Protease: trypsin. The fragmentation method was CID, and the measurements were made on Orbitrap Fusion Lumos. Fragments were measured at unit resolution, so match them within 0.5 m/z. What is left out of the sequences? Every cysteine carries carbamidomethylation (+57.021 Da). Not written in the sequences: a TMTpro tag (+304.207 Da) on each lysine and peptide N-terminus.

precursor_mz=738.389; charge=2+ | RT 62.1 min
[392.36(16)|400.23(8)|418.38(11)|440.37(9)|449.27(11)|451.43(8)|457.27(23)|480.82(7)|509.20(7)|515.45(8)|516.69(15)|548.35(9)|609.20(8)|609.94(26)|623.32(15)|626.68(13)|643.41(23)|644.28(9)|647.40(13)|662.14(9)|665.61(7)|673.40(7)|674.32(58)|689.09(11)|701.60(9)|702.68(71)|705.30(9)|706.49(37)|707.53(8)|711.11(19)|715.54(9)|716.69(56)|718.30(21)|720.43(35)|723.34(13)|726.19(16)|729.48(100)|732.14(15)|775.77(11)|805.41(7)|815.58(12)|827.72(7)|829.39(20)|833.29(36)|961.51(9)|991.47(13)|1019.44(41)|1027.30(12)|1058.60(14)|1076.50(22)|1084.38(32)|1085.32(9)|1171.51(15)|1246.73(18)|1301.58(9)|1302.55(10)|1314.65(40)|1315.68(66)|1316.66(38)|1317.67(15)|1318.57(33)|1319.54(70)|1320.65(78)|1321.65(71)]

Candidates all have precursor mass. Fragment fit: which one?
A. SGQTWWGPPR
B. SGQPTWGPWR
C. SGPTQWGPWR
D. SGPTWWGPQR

D, peptide SGPTWWGPQR. Tally of matched b and y ions: 5 for A, 10 for B, 11 for C and 13 for D.

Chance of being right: 0.99
Labelled peaks:
mz,ion
729.48,precursor-H2O++
1019.44,b6
833.29,b5
1084.38,y9
457.27,y4
643.41,y5
1076.50,b7
829.39,y6
392.36,b1
1058.60,b7-H2O
647.40,b4
1027.30,y8
449.27,b2
1301.58,b9
644.28,y5 iso1
1085.32,y9 iso1
400.23,y3
805.41,a5